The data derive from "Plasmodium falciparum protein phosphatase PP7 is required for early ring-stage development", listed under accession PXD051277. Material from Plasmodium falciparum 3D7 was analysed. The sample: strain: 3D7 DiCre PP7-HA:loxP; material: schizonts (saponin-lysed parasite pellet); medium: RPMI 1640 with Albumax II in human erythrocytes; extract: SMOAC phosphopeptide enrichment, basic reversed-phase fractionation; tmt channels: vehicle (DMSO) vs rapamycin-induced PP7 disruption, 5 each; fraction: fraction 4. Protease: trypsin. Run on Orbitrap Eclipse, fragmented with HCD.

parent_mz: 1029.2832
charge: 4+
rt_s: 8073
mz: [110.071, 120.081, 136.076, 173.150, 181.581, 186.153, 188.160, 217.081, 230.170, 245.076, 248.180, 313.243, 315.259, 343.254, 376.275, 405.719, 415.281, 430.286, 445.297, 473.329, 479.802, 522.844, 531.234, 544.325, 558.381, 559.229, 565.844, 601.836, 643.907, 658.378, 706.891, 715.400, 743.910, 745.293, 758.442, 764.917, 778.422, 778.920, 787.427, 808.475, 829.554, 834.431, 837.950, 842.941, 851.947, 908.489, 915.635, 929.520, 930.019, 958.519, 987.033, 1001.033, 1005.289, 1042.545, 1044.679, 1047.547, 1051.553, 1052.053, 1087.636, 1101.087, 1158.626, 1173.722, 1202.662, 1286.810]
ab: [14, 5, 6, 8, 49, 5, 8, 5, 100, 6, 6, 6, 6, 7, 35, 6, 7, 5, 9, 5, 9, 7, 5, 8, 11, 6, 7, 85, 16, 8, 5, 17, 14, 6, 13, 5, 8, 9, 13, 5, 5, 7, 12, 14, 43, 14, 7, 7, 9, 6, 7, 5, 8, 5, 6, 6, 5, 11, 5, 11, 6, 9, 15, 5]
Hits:
1. [TMT6plex]-IK[TMT6plex]EEEDINGSEIVEDENVNDIEEK[TMT6plex]IS[Phospho]K[TMT6plex] (confidence 0.99)
Modifications: a TMT 6/10/11-plex tag on the N-terminus, a TMT 6/10/11-plex tag on K2, a TMT 6/10/11-plex tag on K24, phosphorylation on S26 and a TMT 6/10/11-plex tag on K27 | Calculated mass: 4113.1065 Da | Error: -0.7 ppm | Explained intensity: 73% | Protein match: Translation elongation factor EF-1, subunit alpha, putative (PF3D7_1123400, Q8IIC9) | Protein positions: 57-83 | Order taken from the database: K2-E3, V13-S26
Peak assignments: {"int(SE)": 217.081, "tag ion": 230.170, "int(ED)": 245.076, "a1": 315.259, "b1": 343.254, "y1": 376.275, "b3++": 415.281, "y2-H3PO4": 445.297, "b4++": 479.802, "y5-H3PO4++": 522.844, "b5++": 544.325, "y3-H3PO4": 558.381, "b6++": 601.836, "y7-H3PO4++": 643.907, "b7++": 658.378, "b8-NH3++": 706.891, "b8++": 715.400, "b9++": 743.910, "y9-H3PO4++": 758.442, "b10-H2O++": 778.422, "b10-NH3++": 778.920, "b10++": 787.427, "b3": 829.554, "b11-H2O++": 842.941, "b11++": 851.947, "b12++": 908.489, "y4-H3PO4": 915.635, "y12-H3PO4++": 929.520, "y12-H3PO4++ iso1": 930.019, "y13-H3PO4++": 987.033, "y5-H3PO4": 1044.679, "y14-H3PO4++": 1051.553, "y14-H3PO4++ iso1": 1052.053, "b5": 1087.636, "y15-H3PO4++": 1101.087, "y6-H3PO4": 1173.722, "b6": 1202.662, "y7-H3PO4": 1286.810}